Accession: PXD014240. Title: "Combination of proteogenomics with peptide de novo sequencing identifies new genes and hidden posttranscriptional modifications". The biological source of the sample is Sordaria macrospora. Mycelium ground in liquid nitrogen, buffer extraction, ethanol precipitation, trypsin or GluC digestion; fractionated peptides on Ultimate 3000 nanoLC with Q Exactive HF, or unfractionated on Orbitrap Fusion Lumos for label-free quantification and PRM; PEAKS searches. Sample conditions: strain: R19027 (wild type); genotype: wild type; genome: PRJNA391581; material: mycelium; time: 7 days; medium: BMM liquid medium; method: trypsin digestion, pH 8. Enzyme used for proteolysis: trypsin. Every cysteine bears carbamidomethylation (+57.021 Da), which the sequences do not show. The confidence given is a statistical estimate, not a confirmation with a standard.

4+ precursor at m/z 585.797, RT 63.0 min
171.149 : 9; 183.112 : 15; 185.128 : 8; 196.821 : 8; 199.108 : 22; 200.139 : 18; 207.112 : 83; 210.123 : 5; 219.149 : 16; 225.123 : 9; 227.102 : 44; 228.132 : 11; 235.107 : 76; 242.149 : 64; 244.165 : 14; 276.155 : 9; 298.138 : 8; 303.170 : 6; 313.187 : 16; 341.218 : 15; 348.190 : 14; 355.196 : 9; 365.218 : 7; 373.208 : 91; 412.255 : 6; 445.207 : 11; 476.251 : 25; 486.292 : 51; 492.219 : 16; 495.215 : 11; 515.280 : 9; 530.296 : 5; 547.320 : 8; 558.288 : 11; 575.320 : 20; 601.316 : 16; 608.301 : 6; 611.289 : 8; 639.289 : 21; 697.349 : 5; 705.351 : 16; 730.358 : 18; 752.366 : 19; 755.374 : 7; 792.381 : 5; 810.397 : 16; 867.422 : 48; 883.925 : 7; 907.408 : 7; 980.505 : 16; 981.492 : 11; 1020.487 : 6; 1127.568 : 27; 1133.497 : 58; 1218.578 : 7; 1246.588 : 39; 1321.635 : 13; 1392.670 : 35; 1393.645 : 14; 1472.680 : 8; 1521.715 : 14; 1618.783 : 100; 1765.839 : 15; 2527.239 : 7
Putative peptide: YALQVFPEAGHFIHEDLPEK - very high
Matched intensity: 76%
Cleavages seen: 16 of 19
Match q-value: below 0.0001
Taxon: Sordaria macrospora
Neutral mass: 2339.159 Da
Peak identities: 276.16 is y2 | 373.21 is y3 | 486.29 is y4 | 601.32 is y5 | 730.36 is y6 | 867.42 is y7 | 980.51 is y8 | 1127.57 is y9 | 1321.64 is y11 | 1392.67 is y12 | 1521.72 is y13 | 1618.78 is y14 | 1765.84 is y15 | 235.11 is b2 | 348.19 is b3 | 476.25 is b4 | 575.32 is b5 | 355.20 is y3-H2O | 752.37 is y13-H2O++ | 558.29 is b5-NH3 | 705.35 is b6-NH3 | 207.11 is a2 | 547.32 is a5 | 185.13 is int AL | 199.11 is int PE-CO | 200.14 is int QV-CO | 227.10 is int PE | 228.13 is int QV | 242.15 is int LQ | 298.14 is int PEA | 313.19 is int ALQ | 341.22 is int LQV | 412.26 is int ALQV | 445.21 is int FPEA | 492.22 is int PEAGH | 495.22 is int IHED | 639.29 is int PEAGHF